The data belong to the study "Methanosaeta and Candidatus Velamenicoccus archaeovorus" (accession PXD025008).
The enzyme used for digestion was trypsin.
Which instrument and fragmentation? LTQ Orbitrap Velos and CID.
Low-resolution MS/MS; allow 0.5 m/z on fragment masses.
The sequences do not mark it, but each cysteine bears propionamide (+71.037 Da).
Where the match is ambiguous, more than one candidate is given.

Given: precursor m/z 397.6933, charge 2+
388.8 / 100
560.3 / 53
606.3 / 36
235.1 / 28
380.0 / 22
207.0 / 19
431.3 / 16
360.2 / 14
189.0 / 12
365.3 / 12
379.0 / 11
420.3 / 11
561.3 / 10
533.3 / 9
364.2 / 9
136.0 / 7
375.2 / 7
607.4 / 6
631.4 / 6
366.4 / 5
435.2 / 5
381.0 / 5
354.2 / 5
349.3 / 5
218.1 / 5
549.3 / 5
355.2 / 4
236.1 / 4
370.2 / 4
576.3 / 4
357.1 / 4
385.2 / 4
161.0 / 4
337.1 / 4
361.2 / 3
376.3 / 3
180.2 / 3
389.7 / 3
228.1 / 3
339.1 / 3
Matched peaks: 207.0 -> a2, 235.1 -> b2, 360.2 -> y3, 361.2 -> y3 13C, 364.2 -> b3, 388.8 -> prec-H2O++, 431.3 -> y4, 435.2 -> b4, 560.3 -> y5, 561.3 -> y5 13C, 631.4 -> y6
Likeliest peptide: YAEAGQR
Estimated probability: 95%
Modified residues: none | Monoisotopic mass: 793.3719 Da | Mass error: +0.2 ppm | Matched intensity: 56% | Backbone bonds with an ion: 4 of 6 | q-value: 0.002 | Observed mass: 793.372 Da